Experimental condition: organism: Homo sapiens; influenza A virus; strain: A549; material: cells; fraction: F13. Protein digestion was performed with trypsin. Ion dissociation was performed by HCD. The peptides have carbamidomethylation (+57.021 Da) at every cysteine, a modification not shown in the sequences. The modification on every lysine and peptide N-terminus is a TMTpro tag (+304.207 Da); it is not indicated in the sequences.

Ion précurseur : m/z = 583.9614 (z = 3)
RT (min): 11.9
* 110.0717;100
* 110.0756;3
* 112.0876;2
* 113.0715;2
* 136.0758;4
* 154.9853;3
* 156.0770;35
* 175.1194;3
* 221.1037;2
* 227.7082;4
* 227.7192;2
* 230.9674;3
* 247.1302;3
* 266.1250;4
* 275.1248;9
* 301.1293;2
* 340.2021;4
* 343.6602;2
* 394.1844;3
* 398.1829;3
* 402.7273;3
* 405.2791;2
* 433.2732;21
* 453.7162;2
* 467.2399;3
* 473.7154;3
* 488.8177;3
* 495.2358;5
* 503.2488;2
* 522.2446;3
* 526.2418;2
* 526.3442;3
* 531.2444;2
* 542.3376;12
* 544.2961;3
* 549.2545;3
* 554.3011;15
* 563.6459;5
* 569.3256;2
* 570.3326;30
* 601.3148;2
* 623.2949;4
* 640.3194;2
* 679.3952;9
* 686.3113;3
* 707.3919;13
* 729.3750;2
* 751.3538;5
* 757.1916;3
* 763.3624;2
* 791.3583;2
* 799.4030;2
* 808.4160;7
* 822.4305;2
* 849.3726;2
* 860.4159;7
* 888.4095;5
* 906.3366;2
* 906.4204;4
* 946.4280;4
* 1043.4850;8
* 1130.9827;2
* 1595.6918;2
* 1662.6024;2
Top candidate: QHHPPYHQQHH, almost certain
PTMs: only the fixed ones
Elemental formula: C72[13C]7H109N25[15N]2O19
Explained intensity: 73%
Cleavages seen: 9 of 10
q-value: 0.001
Organism: Homo sapiens
Precursor neutral mass: 1748.862 Da
Termini: one end was not made by the enzyme
Residues the ladder does not order: none
Assigned peaks: 156.08 y_1, 549.25 y_4, 686.31 y_5, 343.66 y_5++, 849.37 y_6, 946.43 y_7, 473.72 y_7++, 1043.49 y_8, 522.24 y_8++, 394.18 y_9+++, 433.27 b_1, 570.33 b_2, 707.39 b_3, 402.73 b_4++, 601.31 b_7++, 729.38 b_9++, 275.12 y_2-H2O, 531.24 y_4-H2O, 405.28 a_1, 542.34 a_2, 679.40 a_3, 266.13 int HQ, 301.13 int YH, 398.18 int PYH, 495.24 int HPPY, 526.24 int PYHQ, 623.29 int PPYHQ, 751.35 int PPYHQQ, 791.36 int PYHQQH, 110.07 Imm-H, 136.08 Imm-Y